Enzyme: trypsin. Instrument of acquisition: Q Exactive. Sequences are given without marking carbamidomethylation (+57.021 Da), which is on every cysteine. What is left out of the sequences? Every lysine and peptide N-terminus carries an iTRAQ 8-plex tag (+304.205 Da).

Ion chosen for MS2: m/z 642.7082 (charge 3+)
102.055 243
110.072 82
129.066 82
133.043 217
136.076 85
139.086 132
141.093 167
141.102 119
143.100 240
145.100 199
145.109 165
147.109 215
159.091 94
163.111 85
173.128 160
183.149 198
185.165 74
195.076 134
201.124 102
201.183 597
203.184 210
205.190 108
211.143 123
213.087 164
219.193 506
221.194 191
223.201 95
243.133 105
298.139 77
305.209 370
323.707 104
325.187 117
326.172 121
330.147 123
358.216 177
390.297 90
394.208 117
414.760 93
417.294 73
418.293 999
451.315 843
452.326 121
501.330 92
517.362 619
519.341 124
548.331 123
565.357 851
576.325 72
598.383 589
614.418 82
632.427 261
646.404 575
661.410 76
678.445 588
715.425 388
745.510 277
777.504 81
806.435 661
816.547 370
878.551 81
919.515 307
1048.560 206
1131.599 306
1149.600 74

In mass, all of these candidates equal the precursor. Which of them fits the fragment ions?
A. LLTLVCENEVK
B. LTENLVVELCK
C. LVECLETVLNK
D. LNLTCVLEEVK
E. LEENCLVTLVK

Answer: C
How many b and y ions match? 4 for A, 3 for B, 12 for C, 2 for D and 2 for E.

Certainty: secure
Annotated peaks:
y1	451.315
y2	565.357
y3	678.445
y4	777.504
y5	878.551
b1	418.293
b2	517.362
b3	646.404
b4	806.435
b5	919.515
b6	1048.560
b7	1149.600
y2-NH3	548.331
y3-NH3	661.410
b7-H2O	1131.599
a1	390.297
internal TV-CO	173.128
internal TV	201.124
internal LE	243.133
imm(E)	102.055
imm(C(cam))	133.043
whole tag	305.209